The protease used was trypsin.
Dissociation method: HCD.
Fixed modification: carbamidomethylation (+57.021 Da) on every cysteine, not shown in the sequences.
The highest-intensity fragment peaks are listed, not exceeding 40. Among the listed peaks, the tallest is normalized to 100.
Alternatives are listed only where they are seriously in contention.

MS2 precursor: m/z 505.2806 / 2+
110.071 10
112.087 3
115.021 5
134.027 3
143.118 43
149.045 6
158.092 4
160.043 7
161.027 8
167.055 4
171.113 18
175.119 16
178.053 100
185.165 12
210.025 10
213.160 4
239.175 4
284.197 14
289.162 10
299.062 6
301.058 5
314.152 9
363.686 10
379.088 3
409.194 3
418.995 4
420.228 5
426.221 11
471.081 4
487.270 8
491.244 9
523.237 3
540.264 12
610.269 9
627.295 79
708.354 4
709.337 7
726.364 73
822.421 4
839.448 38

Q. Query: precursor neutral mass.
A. From (m/z − 1.00728) × 2 we get 1008.547 Da.

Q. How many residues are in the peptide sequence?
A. It contains 10 residues.

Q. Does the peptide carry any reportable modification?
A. None.

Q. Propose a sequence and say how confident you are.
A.
- GIIVSNHGGR, 99%

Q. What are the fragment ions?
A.
110.07,imm. H
112.09,imm. R-NH3
143.12,a2
158.09,y1-NH3
171.11,b2
175.12,y1
185.17,int IV-CO
213.16,int IV
284.20,b3
289.16,y3
314.15,y6 2+
363.69,y7 2+
409.19,y4-NH3
420.23,y8 2+
426.22,y4
523.24,y5-NH3
540.26,y5
610.27,y6-NH3
627.30,y6
708.35,y7-H2O
709.34,y7-NH3
726.36,y7
822.42,y8-NH3
839.45,y8

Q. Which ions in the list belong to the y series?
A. y1, y3, y4, y5, y6, y7 and y8.

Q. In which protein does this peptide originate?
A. 2-Hydroxyacid oxidase 2 (Hao2, Q9NYQ2, Mus musculus), residues 242 to 251.

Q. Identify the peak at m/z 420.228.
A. The identity of the m/z 420.228 peak is y8 2+: the last 8 residues (IVSNHGGR), charge 2+.